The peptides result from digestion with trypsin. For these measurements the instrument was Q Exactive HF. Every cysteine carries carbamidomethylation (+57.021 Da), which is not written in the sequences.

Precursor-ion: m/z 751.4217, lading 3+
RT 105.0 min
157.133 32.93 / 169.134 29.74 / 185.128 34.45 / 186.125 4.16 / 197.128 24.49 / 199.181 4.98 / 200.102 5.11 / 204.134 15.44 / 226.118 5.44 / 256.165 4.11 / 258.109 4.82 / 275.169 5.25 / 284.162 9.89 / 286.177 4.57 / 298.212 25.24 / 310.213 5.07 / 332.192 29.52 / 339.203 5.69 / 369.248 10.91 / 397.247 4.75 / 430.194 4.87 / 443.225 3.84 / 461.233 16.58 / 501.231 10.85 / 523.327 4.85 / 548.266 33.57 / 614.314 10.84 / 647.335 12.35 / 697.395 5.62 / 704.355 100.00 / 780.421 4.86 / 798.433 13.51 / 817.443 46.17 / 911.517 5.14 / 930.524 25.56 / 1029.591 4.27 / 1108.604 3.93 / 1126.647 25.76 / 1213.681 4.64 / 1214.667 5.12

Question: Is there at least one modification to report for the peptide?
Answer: The answer is no.

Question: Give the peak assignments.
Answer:
y2	204.13
y3	275.17
y4	332.19
y5	461.23
y6	548.27
y7	647.34
y8	704.36
y9	817.44
y10	930.52
y11	1029.59
y12	1126.65
y13	1213.68
b2	185.13
b3	298.21
b4	369.25
b8	798.43
b9	911.52
y2-H2O	186.13
y5-H2O	443.23
b6-H2O	523.33
b8-H2O	780.42
b11-H2O	1108.60
a2	157.13
PV-CO internal	169.13
PV internal	197.13
AQ internal	200.10
QE internal	258.11
SPV internal	284.16
LAT internal	286.18
PVI internal	310.21
SPVI internal	397.25
TAQE internal	430.19

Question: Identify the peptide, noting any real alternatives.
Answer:
1) AILATAQELQSPVILGVSEGAGK | 0.99

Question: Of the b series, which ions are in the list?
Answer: b2, b3, b4, b8 and b9.

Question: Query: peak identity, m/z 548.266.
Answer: Assignment for m/z 548.266: y6, i.e. the last 6 residues (SEGAGK), charge 1+.

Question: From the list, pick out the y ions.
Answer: y2, y3, y4, y5, y6, y7, y8, y9, y10, y11, y12 and y13.